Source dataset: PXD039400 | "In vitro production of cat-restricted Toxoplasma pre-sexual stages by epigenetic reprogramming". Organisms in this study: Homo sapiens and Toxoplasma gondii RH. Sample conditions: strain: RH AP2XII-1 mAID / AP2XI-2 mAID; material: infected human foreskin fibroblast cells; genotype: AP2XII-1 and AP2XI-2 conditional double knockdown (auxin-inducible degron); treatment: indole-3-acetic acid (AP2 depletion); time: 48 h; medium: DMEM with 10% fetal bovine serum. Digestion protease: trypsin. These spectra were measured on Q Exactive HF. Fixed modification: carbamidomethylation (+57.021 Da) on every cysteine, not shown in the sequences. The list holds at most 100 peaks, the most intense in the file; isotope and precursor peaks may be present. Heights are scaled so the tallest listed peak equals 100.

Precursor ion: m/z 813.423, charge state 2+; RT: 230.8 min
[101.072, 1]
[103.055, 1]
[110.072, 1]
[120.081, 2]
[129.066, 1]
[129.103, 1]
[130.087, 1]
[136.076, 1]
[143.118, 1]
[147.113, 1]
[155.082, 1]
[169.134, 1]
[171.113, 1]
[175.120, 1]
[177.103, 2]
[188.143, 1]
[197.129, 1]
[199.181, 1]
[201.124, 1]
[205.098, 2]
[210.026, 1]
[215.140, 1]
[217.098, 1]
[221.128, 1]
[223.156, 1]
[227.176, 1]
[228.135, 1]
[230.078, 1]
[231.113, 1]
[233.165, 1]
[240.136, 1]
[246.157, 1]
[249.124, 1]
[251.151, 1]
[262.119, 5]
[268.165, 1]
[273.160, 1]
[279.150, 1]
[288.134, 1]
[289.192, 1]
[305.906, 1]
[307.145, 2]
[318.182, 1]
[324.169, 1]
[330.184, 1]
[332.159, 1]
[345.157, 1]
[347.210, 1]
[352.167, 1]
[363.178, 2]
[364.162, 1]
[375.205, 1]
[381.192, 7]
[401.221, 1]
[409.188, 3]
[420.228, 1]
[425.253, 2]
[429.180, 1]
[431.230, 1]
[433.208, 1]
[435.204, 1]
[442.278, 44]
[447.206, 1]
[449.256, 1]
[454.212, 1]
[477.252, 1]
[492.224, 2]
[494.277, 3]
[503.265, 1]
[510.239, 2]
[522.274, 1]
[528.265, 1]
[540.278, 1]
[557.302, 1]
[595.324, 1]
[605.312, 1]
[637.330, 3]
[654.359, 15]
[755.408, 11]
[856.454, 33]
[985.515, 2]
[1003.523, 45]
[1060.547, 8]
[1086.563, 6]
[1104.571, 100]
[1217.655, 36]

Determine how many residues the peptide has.
The peptide has 15 residues.

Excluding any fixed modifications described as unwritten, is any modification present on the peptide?
Nope.

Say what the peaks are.
imm F = 120.081; VA-CO internal = 143.118; PV-CO internal = 169.134; VA internal = 171.113; y1 = 175.120; a2 = 177.103; PV internal = 197.129; b2 = 205.098; IT internal = 215.140; TF-CO internal = 221.128; TF-H2O internal = 231.113; y2 = 246.157; TF internal = 249.124; b3 = 262.119; PVA internal = 268.165; GFI internal = 318.182; FGF internal = 352.167; a4 = 381.192; b4 = 409.188; y4-NH3 = 425.253; y4 = 442.278; a5 = 494.277; b5 = 522.274; y5-NH3 = 540.278; y5 = 557.302; b6-H2O = 605.312; y6-NH3 = 637.330; y6 = 654.359; y7 = 755.408; y8 = 856.454; y9-H2O = 985.515; y9 = 1003.523; y10-H2O = 1086.563; y10 = 1104.571; y11 = 1217.655

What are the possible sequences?
GFGFITFTTPDPVAR (prob. 0.99)

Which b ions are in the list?
b2, b3, b4 and b5.